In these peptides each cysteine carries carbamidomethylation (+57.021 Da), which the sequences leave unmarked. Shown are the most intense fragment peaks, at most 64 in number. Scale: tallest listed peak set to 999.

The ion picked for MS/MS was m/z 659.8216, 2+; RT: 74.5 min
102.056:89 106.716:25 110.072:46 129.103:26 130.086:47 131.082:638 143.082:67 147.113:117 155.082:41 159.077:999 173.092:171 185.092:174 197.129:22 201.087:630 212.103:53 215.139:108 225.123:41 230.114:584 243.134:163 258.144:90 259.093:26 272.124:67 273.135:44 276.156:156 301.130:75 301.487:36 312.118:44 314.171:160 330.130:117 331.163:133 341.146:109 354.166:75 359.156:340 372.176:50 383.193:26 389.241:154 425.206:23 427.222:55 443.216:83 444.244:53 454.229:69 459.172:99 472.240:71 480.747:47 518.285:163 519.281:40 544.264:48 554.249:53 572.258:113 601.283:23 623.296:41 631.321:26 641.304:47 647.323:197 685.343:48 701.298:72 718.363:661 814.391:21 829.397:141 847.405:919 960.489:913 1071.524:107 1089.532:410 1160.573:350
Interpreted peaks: 147.113 (y1 +K) | 276.156 (y2 +E) | 389.241 (y3 +I) | 518.285 (y4 +E) | 647.323 (y5 +E) | 718.363 (y6 +A) | 847.405 (y7 +E) | 960.489 (y8 +L) | 480.747 (y8++) | 1089.532 (y9 +E) | 1160.573 (y10 +A) | 159.077 (b2 +SA) | 230.114 (b3 +A) | 359.156 (b4 +E) | 472.240 (b5 +L) | 601.283 (b6 +E) | 129.103 (y1-H2O) | 130.086 (y1-NH3) | 258.144 (y2-H2O) | 829.397 (y7-H2O) | 1071.524 (y9-H2O) | 212.103 (b3-H2O) | 341.146 (b4-H2O) | 454.229 (b5-H2O) | 131.082 (a2) | 331.163 (a4) | 444.244 (a5) | 143.082 (AA internal) | 173.092 (AE-CO internal) | 201.087 (AE internal) | 215.139 (EL-CO internal) | 225.123 (EL-H2O internal) | 243.134 (EL internal) | 259.093 (EE internal) | 272.124 (AAE internal) | 312.118 (EAE-H2O internal) | 314.171 (AEL internal) | 330.130 (EAE internal) | 354.166 (ELE-H2O internal) | 372.176 (ELE internal) | 443.216 (AELE internal) | 459.172 (EAEE internal) | 102.056 (Imm-E)
ID: SAAELEAEEIEK, probability 99%
Chemical formula: C55H91N13O24
Calculated monoisotopic mass: 1317.6300 Da
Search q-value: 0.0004
Precursor neutral mass: 1317.629 Da
Stretches of unproven order: S1-A2

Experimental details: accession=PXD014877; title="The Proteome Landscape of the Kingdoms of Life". The sample: organism: Gallus gallus; fraction: high-pH fraction 7. Enzyme used for proteolysis: trypsin. Instrument used: Q Exactive. Fragmentation used: HCD.